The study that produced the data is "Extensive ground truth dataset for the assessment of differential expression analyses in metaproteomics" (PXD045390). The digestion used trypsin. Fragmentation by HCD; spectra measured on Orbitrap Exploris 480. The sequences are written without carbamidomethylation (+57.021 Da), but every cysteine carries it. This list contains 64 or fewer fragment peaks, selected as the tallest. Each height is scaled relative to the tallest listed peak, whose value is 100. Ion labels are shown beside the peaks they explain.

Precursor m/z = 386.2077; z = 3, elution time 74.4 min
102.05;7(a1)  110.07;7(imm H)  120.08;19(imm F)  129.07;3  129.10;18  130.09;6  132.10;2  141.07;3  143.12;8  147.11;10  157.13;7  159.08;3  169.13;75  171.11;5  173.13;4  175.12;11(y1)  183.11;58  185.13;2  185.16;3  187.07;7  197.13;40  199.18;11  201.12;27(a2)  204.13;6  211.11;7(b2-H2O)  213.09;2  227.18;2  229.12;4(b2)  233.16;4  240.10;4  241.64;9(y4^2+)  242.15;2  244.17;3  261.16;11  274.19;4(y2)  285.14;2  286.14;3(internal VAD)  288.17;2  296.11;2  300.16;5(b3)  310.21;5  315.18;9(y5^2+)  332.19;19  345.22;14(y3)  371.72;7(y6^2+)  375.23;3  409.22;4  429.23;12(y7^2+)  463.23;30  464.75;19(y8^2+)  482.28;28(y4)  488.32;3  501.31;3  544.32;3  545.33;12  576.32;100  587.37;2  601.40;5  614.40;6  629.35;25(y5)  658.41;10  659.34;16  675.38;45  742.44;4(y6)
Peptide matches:
- EVADIFHAVR [very high]
PTMs: none | Calculated mass: 1155.6037 Da | Mass error: -2.1 ppm | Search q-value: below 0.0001 | Protein match: Type I restriction enzyme R subunit (hsdRch, Q1MKA9) | Position in protein: 79-88 | Measured neutral mass: 1155.601 Da | Order not fixed by the main ion series: E1-V2